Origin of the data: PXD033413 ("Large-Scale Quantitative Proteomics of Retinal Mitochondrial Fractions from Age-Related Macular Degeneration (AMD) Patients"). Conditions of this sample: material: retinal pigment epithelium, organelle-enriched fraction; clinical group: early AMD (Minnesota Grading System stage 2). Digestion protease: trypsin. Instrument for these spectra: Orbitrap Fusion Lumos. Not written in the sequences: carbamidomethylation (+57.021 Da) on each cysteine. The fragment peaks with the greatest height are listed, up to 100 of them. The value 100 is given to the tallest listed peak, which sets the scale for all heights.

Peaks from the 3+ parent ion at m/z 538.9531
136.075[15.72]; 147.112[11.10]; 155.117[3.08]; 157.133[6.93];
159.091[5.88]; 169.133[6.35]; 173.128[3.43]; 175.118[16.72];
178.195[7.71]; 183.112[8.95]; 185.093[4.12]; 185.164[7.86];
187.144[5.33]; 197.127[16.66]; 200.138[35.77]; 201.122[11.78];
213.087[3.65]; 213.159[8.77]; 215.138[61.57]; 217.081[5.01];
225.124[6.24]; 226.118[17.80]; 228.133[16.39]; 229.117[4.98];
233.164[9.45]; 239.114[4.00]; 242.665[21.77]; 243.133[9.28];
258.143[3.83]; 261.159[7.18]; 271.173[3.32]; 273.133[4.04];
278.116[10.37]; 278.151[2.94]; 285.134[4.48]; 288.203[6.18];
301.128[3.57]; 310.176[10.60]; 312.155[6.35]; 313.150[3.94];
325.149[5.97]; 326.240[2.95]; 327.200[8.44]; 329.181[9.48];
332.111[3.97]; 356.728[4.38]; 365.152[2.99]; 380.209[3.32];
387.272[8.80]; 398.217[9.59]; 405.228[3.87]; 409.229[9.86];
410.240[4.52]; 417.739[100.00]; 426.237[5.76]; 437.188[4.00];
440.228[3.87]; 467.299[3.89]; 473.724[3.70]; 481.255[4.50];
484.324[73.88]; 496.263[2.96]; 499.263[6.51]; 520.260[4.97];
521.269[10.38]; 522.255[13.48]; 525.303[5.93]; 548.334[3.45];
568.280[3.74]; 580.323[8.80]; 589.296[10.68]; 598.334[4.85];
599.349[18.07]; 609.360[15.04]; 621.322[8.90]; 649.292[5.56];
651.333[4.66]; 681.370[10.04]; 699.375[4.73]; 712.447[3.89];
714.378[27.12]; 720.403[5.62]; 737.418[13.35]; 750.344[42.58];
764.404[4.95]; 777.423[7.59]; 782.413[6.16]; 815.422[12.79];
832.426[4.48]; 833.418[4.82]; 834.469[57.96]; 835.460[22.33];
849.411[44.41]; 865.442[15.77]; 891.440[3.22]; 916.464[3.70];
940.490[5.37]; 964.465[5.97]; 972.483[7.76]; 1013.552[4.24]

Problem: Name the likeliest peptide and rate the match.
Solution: IFHTVTTTDDPVIR (prob. 0.99)

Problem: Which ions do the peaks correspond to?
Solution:
175.118  y1
233.164  a2
242.665  y4^2+
261.159  b2
271.173  y2-NH3
288.203  y2
312.155  internal-DPV
380.209  b3-H2O
387.272  y3
398.217  b3
467.299  y4-NH3
481.255  b4-H2O
484.324  y4
499.263  b4
580.323  b5-H2O
598.334  b5
599.349  y5
681.370  b6-H2O
699.375  b6
714.378  y6
782.413  b7-H2O
815.422  y7
916.464  y8
Apparently also in the isolation window: NLVTEDVMR, 2+, precursor 538.77. Ions: b2 228.133, b3 327.200, y3 405.228, y5 649.292, y6 750.344, y7 849.411